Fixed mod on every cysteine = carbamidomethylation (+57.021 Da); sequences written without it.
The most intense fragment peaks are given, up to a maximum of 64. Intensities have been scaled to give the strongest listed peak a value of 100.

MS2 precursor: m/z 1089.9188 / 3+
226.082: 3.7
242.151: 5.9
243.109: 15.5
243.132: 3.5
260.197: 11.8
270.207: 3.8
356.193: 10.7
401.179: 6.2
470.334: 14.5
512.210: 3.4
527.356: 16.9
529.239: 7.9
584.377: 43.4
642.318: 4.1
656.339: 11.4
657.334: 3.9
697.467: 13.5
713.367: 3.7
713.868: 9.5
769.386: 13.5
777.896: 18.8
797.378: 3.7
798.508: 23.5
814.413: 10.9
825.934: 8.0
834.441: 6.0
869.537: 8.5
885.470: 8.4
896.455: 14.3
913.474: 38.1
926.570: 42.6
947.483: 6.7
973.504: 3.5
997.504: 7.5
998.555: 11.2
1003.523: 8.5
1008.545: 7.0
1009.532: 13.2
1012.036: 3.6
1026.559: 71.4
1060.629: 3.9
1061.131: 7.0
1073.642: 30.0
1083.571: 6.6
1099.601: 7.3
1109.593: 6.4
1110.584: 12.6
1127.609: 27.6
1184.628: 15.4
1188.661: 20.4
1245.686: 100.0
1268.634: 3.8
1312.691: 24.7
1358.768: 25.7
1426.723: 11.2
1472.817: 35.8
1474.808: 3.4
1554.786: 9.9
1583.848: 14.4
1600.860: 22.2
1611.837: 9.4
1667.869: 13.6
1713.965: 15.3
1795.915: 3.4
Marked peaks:
m/z 242.15: b2
m/z 243.11: int QN
m/z 260.20: y2
m/z 356.19: int NQL
m/z 401.18: int TGQN
m/z 470.33: y4
m/z 527.36: y5
m/z 584.38: y6
m/z 656.34: b5
m/z 697.47: y7
m/z 713.37: b6
m/z 713.87: b13^2
m/z 769.39: b14-17^2
m/z 777.90: b14^2
m/z 797.38: b7-17
m/z 798.51: y8
m/z 814.41: b7
m/z 825.93: b15-17^2
m/z 834.44: b15^2
m/z 869.54: y9
m/z 896.46: b8-17
m/z 913.47: b8
m/z 926.57: y10
m/z 1003.52: b18-17^2
m/z 1008.55: b9-18
m/z 1009.53: b9-17
m/z 1012.04: b18^2
m/z 1026.56: b9
m/z 1073.64: y11
m/z 1109.59: b10-18
m/z 1110.58: b10-17
m/z 1127.61: b10
m/z 1184.63: b11
m/z 1188.66: y12
m/z 1245.69: y13
m/z 1312.69: b12
m/z 1358.77: y14
m/z 1426.72: b13
m/z 1472.82: y15
m/z 1554.79: b14
m/z 1583.85: y16-17
m/z 1600.86: y16
m/z 1667.87: b15
m/z 1713.97: y17
m/z 1795.92: b16
Candidates:
  QIREEGTVITGQNQLQNLGDFGATLGGPILK | firm, 99%
Formula: C142H235N41O47
Precursor mass error: +2.7 ppm
Matched intensity: 89%
Protein: TonB-dependent transporter Oar (oar, P38370)
Location: 268-298
Residues the ladder does not order: Q1-I2, R3-E5, P28-I29, L30-K31

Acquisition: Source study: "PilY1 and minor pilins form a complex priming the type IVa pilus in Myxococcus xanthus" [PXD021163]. The biological source of the sample is Myxococcus xanthus DK 1622. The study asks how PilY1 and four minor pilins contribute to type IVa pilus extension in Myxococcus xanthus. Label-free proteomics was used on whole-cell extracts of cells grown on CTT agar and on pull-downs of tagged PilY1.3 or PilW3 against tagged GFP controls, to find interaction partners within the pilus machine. The enzyme used for digestion was trypsin. The experiment used Q Exactive as its mass spectrometer.